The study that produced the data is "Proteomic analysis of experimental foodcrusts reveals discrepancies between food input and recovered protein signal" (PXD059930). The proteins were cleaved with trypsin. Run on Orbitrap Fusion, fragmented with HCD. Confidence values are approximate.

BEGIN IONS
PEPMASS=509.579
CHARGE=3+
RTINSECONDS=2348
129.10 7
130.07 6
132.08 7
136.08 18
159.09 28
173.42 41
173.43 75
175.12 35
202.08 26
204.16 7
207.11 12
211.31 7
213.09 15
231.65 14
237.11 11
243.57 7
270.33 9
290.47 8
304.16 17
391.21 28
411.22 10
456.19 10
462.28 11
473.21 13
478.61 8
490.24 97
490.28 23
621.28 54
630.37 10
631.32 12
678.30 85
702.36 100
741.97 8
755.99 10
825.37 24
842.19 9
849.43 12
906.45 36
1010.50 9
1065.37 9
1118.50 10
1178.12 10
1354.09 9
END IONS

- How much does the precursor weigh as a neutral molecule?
  1525.715 Da, from (m/z − 1.00728) × 3.

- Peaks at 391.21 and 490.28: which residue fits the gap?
  The spacing comes out at 99.07. That corresponds to valine (V), residue mass 99.07.

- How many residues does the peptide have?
  It has 12 residues.

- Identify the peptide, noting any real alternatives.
  AYRVPDFGMWER
Match confidence: very strong

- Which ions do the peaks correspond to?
  175.12 y1, 304.16 y2, 490.24 y3, 621.28 y4, 678.30 y5, 825.37 y6, 391.21 b3, 490.28 b4, 702.36 b6, 849.43 b7, 906.45 b8, 473.21 y3-NH3, 237.11 y3-NH3^2+, 207.11 a2, 462.28 a4, 213.09 internal-PD, 136.08 imm Y, 159.09 imm W

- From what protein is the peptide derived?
  Phosphorylase b kinase regulatory subunit (LOC106587291, A0A1S3PTJ6, Salmo salar), residues 241 to 252; the same sequence is also encoded elsewhere (other genes: 1).

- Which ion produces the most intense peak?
  The peak at m/z 702.36 is assigned to b6, which represents the first 6 residues (AYRVPD), charge 1+.

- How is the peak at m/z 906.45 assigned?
  The identity of the m/z 906.45 peak is b8: the first 8 residues (AYRVPDFG), charge 1+.